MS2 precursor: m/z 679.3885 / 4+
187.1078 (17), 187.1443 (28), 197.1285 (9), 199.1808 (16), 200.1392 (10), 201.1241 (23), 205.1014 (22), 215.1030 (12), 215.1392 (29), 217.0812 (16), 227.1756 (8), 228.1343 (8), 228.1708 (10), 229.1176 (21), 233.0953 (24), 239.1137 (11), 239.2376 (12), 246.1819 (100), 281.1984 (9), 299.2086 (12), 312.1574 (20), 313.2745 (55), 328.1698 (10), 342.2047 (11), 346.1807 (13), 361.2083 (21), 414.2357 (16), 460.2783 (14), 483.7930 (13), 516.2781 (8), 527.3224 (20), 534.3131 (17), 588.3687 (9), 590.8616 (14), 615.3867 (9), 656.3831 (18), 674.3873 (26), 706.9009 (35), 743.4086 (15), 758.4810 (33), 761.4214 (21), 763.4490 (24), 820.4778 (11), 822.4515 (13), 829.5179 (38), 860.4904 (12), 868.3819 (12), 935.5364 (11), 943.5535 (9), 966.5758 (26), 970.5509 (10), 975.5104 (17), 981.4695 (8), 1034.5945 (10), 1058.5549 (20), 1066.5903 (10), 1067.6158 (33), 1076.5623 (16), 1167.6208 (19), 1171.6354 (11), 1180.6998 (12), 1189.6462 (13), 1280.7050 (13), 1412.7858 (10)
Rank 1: GKIDLFSVDTLITMLTHAGLKVDVK - very high
Molecular formula: C123H208N30O36S | Precursor error: +5.9 ppm | Matched intensity: 79% | From protein: HTH cro/C1-type domain-containing protein (NITMOv2_2029, A0A0K2GBW7) | Protein positions: 65-89 | Precursor neutral mass: 2713.525 Da
Interpreted peaks:
internal SV 187.1078
internal TL-28 187.1443
internal TL-18 197.1285
internal LI-28 199.1808
internal ID-28 201.1241
internal TM-28 205.1014
internal VD 215.1030
internal TL 215.1392
internal DT 217.0812
internal LI 227.1756
y2-18 228.1708
internal ID 229.1176
internal TM 233.0953
internal TH 239.1137
y2 246.1819
b3-18 281.1984
b3 299.2086
internal ITM-18 328.1698
internal IDL 342.2047
internal ITM 346.1807
y3 361.2083
b4 414.2357
y4 460.2783
y9^2 483.7930
b5 527.3224
y10^2 534.3131
y5 588.3687
y11^2 590.8616
y12^2 656.3831
b6 674.3873
y13^2 706.9009
b7-18 743.4086
y7 758.4810
b7 761.4214
y14^2 763.4490
y8 829.5179
b8 860.4904
y9 966.5758
b9 975.5104
b10-18 1058.5549
y10 1067.6158
b10 1076.5623
b11-18 1171.6354
y11 1180.6998
b11 1189.6462
y13 1412.7858

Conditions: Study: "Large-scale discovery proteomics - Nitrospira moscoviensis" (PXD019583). The sample comes from Nitrospira moscoviensis. Conditions of this sample: strain: M-1; genome: NZ_CP011801.1; material: cells; medium: NOB mineral salts medium with nitrite; setting: membrane bioreactor, steady state; extract: membrane protein fraction (DDM solubilised). Digestion enzyme: trypsin. The mass spectrometer was Q Exactive.